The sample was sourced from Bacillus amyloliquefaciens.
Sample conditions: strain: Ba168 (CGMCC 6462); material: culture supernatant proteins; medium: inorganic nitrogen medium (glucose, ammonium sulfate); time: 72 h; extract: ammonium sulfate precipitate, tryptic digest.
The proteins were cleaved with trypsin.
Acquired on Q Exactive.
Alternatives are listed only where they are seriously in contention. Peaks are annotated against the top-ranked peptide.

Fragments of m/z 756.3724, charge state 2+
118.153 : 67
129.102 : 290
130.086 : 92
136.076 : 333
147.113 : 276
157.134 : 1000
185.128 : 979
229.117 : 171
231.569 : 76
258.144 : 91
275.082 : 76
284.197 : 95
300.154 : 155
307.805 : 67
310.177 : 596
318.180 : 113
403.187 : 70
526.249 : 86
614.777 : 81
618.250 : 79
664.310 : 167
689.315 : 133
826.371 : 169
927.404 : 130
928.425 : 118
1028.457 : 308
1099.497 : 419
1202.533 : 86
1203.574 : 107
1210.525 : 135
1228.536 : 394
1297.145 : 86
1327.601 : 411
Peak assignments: 129.102 y1-H2O, 130.086 y1-NH3, 136.076 Y immonium, 147.113 y1, 157.134 a2, 185.128 b2, 229.117 int. VE, 284.197 b3, 300.154 int. VEA, 310.177 y2, 526.249 y4, 614.777 y10 2+, 664.310 y11 2+, 689.315 y5, 826.371 y6, 927.404 y7, 1028.457 y8, 1099.497 y9, 1210.525 y10-H2O, 1228.536 y10, 1327.601 y11
Best hit: AIVEATTHYTDYK, secure
Chemical formula: C68H102N16O23
Protein: Pyridoxal 5'-phosphate synthase subunit PdxS (pdxS, A0A9Q3QKV4)
Measured neutral mass: 1510.730 Da
Order not shown by the fragments: A1-I2, T10-D11